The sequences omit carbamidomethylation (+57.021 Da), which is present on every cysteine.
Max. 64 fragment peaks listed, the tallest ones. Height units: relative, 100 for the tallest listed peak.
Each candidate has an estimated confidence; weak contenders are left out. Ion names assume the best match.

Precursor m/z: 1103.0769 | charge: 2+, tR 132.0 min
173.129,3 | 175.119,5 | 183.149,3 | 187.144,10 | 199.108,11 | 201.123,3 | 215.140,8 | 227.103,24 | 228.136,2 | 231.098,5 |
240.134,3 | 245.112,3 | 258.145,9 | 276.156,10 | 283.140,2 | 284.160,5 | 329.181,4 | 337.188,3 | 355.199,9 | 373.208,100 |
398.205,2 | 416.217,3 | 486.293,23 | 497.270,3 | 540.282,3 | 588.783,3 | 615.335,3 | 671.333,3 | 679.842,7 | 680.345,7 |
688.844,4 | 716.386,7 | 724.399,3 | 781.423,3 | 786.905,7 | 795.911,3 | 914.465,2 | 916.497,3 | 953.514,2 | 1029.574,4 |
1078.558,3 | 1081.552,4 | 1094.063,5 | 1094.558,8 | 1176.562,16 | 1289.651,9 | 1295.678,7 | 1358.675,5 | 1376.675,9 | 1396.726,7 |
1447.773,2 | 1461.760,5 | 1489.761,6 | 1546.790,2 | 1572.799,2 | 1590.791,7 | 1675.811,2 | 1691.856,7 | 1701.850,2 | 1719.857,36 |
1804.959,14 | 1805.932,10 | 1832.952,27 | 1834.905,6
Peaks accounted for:
276.156	y(2) +EK
373.208	y(3) +P
486.293	y(4) +L
615.335	y(5) +E
716.386	y(6) +T
916.497	y(8) +SI
1029.574	y(9) +I
1447.773	y(12) +RFD
724.399	y(12)++
215.140	b(2) +TL
329.181	b(3) +N
416.217	b(4) +S
914.465	b(8)
1176.562	b(10) +FD
588.783	b(10)++
1289.651	b(11) +I
1376.675	b(12) +S
688.844	b(12)++
1489.761	b(13) +I
1590.791	b(14) +T
795.911	b(14)++
1719.857	b(15) +E
1832.952	b(16) +L
258.145	y(2)-H2O
355.199	y(3)-H2O
398.205	b(4)-H2O
497.270	b(5)-H2O
1358.675	b(12)-H2O
679.842	b(12)-H2O++
1572.799	b(14)-H2O
786.905	b(14)-H2O++
1701.850	b(15)-H2O
187.144	a(2)
1691.856	a(15)
1094.063	parent-H2O++
1094.558	parent-NH3++
173.129	int. IS-CO
199.108	int. PE-CO
201.123	int. IS
227.103	int. PE
228.136	int. LN
231.098	int. TE
680.345	b(12)-H2O++ isotope
Possible sequences: {"TLNSVQDRFDISITELPEK": "confident, 99%"}
Theoretical neutral mass: 2204.1325 Da
Intensity explained: 82%
Bond coverage: 13 of 18
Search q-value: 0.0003
Source protein: Spliceosome RNA helicase DDX39B homolog (hel-1, Q18212)
Taxon: Caenorhabditis elegans

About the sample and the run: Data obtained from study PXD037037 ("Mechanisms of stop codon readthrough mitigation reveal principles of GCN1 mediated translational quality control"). The study's record names Caenorhabditis elegans and Homo sapiens. Protease: trypsin. The measurements used Q Exactive HF as the mass spectrometer and HCD for fragmentation.